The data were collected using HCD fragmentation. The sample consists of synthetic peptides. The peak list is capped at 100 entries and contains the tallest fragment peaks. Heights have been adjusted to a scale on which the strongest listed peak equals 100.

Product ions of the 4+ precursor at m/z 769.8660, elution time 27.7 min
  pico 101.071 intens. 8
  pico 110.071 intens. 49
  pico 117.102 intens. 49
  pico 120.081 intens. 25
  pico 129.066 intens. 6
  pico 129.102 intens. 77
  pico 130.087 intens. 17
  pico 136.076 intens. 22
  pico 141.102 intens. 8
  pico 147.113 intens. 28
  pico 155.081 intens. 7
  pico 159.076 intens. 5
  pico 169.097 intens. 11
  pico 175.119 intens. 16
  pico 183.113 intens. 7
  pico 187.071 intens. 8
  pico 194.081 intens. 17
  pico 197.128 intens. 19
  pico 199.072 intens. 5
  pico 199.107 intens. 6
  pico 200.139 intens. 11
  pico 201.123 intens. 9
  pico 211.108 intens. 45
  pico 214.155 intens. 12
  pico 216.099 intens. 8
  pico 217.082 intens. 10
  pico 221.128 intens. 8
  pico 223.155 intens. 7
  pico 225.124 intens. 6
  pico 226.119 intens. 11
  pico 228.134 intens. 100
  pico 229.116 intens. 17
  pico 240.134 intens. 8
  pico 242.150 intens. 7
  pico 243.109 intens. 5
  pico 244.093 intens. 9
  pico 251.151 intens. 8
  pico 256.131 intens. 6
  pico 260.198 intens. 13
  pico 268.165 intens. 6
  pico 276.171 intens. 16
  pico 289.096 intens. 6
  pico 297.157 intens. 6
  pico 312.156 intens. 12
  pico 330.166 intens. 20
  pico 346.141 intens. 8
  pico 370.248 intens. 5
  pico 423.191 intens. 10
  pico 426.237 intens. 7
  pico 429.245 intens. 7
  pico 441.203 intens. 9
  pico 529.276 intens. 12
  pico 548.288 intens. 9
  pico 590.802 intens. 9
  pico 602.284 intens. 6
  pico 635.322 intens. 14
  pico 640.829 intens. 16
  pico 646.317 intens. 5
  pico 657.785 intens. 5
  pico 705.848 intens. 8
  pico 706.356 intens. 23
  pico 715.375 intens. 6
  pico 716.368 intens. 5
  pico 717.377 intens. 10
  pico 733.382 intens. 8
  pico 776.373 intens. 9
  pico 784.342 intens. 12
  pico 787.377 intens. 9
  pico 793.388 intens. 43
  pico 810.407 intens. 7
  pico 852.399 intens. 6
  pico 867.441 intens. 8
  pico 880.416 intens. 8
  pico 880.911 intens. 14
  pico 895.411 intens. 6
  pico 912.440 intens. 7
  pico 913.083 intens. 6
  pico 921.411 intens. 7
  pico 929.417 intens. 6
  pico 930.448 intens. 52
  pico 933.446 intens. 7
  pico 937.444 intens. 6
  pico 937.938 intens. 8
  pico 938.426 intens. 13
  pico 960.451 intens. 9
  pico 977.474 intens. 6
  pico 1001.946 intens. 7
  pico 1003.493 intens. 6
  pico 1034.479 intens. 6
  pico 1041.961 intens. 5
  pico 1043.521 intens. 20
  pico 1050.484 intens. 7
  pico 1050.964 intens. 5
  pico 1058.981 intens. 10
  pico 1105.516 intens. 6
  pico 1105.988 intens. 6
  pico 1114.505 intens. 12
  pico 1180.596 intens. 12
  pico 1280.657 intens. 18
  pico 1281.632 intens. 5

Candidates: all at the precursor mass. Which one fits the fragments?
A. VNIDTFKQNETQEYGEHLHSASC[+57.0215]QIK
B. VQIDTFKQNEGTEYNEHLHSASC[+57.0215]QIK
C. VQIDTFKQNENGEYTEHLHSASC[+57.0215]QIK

The answer is C.

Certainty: very high, 99%
Marked peaks: 147.113 y1, 260.198 y2, 548.288 y4, 635.322 y5, 706.356 y6, 793.388 y7, 930.448 y8, 1043.521 y9, 1180.596 y10, 590.802 y10(2+), 705.848 y12(2+), 787.377 y13(2+), 880.416 y15(2+), 937.444 y16(2+), 1001.946 y17(2+), 1058.981 y18(2+), 228.134 b2, 129.102 y1-H2O, 130.087 y1-NH3, 370.248 y3-H2O, 776.373 y7-NH3, 912.440 y8-H2O, 646.317 y11-H2O(2+), 1114.505 y19-NH3(2+), 211.108 b2-NH3, 529.276 b9-NH3(2+), 200.139 a2, 159.076 internal SA, 187.071 internal GE, 199.072 internal DT-H2O, 214.155 internal QI-CO, 216.099 internal NE-CO, 217.082 internal DT, 223.155 internal HL-CO, 242.150 internal QI, 243.109 internal QN, 244.093 internal NE, 251.151 internal HL, 276.171 internal FK, 289.096 internal C[+57.0215]Q, 312.156 internal IDT-H2O, 330.166 internal IDT, 101.071 imm(Q), 110.071 imm(H), 120.081 imm(F), 136.076 imm(Y), 880.911 y15(2+) 13C, 937.938 y16(2+) 13C